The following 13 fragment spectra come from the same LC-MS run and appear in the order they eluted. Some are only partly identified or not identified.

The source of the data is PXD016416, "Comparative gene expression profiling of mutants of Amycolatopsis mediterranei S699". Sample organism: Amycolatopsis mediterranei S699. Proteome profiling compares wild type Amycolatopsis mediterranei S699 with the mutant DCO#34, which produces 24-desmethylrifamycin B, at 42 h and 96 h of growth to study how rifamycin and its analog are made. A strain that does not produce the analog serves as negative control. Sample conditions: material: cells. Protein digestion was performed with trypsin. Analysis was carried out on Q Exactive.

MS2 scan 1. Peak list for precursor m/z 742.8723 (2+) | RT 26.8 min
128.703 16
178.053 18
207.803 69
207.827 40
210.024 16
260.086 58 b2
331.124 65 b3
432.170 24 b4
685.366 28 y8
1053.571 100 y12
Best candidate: [+57.0215]-SDATPTAVGGPQGAAK
Probability: 0.30
Also possible: SD[+57.0215]ATPTAVGGPQGAAK 0.10
Observed mass: 1483.730 Da

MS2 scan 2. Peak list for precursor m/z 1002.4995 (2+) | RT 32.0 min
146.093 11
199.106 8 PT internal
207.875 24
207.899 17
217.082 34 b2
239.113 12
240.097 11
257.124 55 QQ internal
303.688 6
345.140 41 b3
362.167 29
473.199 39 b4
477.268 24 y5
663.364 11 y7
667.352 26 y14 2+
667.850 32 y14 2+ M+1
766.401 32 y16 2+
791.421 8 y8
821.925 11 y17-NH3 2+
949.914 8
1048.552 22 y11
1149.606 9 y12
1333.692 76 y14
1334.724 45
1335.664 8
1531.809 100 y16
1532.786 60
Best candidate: SEQQPTPSTGTVQSVTGTAK
Probability: 0.90
Calculated mass: 2002.9807 Da
Precursor mass error: +1.9 ppm
Share of listed intensity explained: 70%
Observed mass: 2002.984 Da
Specificity: one end was not made by the enzyme

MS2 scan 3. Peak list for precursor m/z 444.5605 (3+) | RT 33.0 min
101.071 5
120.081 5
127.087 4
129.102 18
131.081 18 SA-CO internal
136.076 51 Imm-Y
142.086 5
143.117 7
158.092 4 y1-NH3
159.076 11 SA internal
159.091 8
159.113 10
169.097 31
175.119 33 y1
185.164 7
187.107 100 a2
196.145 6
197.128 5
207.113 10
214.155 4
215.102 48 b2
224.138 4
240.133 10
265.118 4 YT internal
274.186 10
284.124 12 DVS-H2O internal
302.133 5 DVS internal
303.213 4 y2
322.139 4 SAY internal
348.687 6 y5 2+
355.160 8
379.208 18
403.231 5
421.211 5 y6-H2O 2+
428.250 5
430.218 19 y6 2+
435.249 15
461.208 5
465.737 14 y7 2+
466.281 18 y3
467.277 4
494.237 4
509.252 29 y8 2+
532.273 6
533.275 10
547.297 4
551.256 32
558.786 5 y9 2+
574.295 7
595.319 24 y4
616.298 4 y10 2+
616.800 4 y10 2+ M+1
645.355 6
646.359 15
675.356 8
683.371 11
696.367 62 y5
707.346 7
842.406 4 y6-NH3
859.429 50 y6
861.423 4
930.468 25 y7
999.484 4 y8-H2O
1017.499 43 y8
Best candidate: VDVSAYTEYKR selected as M+1
Probability: 0.99
Calculated mass: 1329.6565 Da
Share of listed intensity explained: 65%
Observed mass: 1330.660 Da (M+1 peak)

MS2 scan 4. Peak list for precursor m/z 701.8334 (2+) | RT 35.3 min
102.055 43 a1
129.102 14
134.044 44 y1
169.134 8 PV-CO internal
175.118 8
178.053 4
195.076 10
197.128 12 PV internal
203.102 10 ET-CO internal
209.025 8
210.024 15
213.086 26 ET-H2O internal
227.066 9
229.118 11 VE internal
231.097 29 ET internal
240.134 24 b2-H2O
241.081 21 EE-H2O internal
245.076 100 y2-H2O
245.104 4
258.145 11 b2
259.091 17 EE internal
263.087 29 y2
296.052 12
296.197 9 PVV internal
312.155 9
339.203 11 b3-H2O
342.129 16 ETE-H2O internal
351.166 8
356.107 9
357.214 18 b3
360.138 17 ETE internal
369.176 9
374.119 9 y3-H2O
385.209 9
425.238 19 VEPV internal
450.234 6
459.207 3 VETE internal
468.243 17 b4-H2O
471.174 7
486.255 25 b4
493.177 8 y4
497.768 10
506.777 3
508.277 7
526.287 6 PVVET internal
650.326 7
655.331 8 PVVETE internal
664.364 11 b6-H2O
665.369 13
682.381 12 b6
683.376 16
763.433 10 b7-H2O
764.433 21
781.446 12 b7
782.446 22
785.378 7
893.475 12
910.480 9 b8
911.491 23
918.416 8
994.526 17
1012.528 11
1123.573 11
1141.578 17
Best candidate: EKVEPVVETEED
Probability: 0.99
Calculated mass: 1401.6511 Da
Precursor mass error: +0.8 ppm
Share of listed intensity explained: 64%
Observed mass: 1401.652 Da
Specificity: one end was not made by the enzyme

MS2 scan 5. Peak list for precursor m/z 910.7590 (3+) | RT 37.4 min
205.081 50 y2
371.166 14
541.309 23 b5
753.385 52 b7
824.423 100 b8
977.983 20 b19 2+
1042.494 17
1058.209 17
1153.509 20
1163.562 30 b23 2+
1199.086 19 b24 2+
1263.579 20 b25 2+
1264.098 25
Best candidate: RPSSIPDAPPVSIGAGH[+57.0215]EEQGGEAEGE
Probability: 0.15
Also possible: RPSSIPDAPPVSIGAGHE[+57.0215]EQGGEAEGE 0.10; RPSSIPDAPPVSIGAGHEE[+57.0215]QGGEAEGE 0.10
Observed mass: 2729.255 Da

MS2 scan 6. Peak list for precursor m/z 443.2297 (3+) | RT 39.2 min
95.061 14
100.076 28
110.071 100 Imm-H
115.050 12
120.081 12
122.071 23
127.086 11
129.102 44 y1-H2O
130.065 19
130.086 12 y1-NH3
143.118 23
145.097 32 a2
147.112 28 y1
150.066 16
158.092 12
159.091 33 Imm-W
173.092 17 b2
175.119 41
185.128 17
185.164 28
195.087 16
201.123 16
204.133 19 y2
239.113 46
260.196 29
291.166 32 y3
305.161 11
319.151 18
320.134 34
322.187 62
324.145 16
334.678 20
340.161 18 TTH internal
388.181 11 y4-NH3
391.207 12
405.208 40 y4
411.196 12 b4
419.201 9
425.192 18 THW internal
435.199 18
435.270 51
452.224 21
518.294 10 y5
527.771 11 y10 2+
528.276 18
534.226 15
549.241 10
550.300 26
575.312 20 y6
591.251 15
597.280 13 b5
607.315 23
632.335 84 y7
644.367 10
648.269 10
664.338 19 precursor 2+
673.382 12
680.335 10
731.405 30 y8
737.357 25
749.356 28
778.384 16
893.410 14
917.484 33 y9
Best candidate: ATTHWVGGLNSGK
Probability: 0.99
Calculated mass: 1326.6680 Da
Precursor mass error: -0.6 ppm
Share of listed intensity explained: 42%
Observed mass: 1326.667 Da
Specificity: one end was not made by the enzyme

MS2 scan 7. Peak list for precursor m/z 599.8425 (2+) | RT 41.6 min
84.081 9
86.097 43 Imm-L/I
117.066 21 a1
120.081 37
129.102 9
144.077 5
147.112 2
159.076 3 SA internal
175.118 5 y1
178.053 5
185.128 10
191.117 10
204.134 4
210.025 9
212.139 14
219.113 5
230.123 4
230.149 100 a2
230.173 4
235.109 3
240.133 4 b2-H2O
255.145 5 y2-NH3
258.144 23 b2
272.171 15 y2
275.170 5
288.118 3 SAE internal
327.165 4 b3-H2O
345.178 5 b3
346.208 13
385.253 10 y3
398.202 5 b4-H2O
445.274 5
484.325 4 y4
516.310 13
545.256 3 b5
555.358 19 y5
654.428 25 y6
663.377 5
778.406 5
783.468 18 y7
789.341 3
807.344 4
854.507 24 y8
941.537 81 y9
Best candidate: [+57.0215]-SLSAEVAVIPR
Probability: 0.65
Observed mass: 1197.670 Da

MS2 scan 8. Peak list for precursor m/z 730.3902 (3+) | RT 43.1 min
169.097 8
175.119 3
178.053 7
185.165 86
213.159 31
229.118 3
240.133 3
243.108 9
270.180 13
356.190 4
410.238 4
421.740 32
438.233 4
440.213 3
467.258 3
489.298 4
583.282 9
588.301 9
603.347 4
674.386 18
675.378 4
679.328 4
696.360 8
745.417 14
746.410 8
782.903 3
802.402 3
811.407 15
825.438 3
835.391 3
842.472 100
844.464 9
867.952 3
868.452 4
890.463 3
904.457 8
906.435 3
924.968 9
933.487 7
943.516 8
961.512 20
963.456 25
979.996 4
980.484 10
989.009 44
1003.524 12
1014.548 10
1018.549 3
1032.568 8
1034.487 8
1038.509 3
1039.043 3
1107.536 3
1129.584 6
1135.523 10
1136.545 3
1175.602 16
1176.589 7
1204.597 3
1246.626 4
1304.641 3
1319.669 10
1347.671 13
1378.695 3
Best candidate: no reliable match
Observed mass: 2188.149 Da

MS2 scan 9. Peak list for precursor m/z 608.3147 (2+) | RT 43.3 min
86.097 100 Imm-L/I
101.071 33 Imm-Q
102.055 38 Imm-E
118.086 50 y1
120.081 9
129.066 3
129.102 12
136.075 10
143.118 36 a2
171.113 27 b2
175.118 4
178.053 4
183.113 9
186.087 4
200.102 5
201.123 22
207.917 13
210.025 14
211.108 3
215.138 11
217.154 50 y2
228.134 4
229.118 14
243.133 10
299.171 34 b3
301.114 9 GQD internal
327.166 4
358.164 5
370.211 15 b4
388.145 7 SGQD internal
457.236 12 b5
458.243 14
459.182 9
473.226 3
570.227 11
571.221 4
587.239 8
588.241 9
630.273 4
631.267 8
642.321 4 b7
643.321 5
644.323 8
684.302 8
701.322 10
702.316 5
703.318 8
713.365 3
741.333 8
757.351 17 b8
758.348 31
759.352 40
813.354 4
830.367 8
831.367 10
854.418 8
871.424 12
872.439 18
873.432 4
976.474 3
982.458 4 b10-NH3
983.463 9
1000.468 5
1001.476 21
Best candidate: AVQASGQDIEVV
Probability: 0.99
Calculated mass: 1214.6143 Da
Precursor mass error: +0.5 ppm
Share of listed intensity explained: 49%
Observed mass: 1214.615 Da
Specificity: one end was not made by the enzyme

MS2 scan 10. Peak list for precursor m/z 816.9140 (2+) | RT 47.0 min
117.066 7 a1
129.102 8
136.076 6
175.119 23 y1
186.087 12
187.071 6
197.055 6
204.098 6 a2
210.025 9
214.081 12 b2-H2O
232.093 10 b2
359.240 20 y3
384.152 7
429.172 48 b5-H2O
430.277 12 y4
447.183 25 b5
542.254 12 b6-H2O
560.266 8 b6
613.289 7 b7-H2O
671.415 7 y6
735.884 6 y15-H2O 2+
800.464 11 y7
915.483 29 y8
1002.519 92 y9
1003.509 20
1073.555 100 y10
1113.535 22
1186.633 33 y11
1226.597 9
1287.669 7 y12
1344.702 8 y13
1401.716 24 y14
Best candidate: [+57.0215]-SSGGTLASDEQLAALR
Probability: 0.70
Observed mass: 1631.813 Da

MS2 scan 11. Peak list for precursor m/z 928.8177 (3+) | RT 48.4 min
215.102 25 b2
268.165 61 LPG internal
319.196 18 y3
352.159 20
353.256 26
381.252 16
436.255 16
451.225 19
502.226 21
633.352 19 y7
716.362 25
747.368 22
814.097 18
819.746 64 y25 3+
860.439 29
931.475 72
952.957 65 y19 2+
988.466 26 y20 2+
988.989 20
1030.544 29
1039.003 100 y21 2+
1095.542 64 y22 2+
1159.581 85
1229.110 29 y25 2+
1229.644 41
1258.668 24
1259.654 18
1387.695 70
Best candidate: VDLPGILTAGAINTEAKQDEN[+0.9840]SGAVTAK
Probability: 0.40
Also possible: VDLPGILTAGAIN[+0.9840]TEAKQDENSGAVTAK 0.30; VDLPGILTAGAINTEAKQ[+0.9840]DENSGAVTAK 0.10
Observed mass: 2783.431 Da

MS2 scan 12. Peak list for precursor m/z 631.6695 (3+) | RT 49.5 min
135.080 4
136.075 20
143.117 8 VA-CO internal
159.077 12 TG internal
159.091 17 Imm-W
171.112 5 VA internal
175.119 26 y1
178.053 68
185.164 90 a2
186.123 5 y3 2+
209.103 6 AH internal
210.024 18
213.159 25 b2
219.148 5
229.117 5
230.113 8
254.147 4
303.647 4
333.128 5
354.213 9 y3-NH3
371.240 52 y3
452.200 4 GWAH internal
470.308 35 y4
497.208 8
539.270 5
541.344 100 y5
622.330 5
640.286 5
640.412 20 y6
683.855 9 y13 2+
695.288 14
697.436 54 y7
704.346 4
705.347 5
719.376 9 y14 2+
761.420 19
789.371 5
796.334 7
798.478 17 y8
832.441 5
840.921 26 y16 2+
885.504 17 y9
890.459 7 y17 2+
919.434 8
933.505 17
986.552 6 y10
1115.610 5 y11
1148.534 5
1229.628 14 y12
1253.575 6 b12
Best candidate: LVGWAHNETSTGVAVPVR
Probability: 0.99
Calculated mass: 1891.9904 Da
Precursor mass error: -2.0 ppm
Share of listed intensity explained: 70%
Observed mass: 1891.987 Da
Specificity: one end was not made by the enzyme

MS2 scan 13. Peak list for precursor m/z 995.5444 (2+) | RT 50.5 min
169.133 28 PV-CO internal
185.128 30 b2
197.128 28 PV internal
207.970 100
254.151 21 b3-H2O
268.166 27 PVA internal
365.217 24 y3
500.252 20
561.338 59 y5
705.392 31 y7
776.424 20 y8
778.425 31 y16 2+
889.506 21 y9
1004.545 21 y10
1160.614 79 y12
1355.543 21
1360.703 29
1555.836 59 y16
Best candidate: ALSYPVAQGVDLAGSPVFAK
Probability: 0.90
Calculated mass: 1989.0571 Da
Precursor mass error: +8.6 ppm
Share of listed intensity explained: 74%
Observed mass: 1989.074 Da
Specificity: one end was not made by the enzyme